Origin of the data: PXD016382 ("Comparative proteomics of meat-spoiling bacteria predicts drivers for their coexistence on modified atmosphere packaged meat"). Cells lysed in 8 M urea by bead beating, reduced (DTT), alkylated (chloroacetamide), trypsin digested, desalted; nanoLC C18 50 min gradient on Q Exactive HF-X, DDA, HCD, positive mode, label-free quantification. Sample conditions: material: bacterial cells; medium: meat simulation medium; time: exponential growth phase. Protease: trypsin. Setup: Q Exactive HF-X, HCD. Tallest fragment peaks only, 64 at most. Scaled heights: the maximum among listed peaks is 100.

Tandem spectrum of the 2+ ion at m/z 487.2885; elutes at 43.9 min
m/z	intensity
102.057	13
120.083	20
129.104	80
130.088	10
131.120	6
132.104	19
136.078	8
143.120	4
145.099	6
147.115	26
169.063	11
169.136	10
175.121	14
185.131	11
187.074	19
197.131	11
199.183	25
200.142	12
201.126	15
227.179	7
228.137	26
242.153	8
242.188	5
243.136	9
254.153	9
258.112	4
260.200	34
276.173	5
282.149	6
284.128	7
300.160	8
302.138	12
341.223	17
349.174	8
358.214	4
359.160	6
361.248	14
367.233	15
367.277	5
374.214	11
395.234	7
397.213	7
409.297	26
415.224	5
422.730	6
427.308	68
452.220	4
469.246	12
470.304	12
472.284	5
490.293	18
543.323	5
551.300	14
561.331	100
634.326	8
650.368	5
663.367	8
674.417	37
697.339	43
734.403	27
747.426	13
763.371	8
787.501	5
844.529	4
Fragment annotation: 147.115 (y1 +K), 260.200 (y2 +I), 361.248 (y3 +T), 490.293 (y4 +E), 561.331 (y5 +A), 674.417 (y6 +I), 787.501 (y7 +L), 844.529 (y8 +G), 187.074 (b2 +EG), 300.160 (b3 +L), 129.104 (y1-H2O), 130.088 (y1-NH3), 242.188 (y2-H2O), 472.284 (y4-H2O), 543.323 (y5-H2O), 169.063 (b2-H2O), 282.149 (b3-H2O), 395.234 (b4-H2O), 102.057 (a1), 284.128 (int AET-H2O), 302.138 (int AET), 415.224 (int IAET)
Best hit: EGLIAETIK - 0.99
Molecular formula: C43H76N10O15 | Precursor mass error: +13.6 ppm | Share of listed intensity explained: 44% | Backbone bonds with an ion: 8 of 8 | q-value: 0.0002 | Observed mass: 972.562 Da